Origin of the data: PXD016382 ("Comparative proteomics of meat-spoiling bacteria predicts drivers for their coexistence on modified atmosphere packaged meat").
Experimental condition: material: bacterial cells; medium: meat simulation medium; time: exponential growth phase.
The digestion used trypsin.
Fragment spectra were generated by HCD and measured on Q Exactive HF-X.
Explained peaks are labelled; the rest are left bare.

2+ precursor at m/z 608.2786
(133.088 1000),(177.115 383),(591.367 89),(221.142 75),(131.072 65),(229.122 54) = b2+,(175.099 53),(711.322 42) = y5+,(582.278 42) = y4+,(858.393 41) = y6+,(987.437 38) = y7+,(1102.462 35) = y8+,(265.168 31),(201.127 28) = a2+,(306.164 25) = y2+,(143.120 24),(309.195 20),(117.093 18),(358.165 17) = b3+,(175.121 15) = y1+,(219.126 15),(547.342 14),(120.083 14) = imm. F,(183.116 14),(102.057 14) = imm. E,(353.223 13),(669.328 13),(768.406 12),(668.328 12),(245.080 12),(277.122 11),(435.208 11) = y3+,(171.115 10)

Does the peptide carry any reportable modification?
Nope.

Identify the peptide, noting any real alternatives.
{"LDEFEFEMR": "very strong"}

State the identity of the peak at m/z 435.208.
That's y3+ at m/z 435.208, in other words the last 3 residues (EMR), charge 1+.

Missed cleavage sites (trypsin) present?
Missed sites: 0.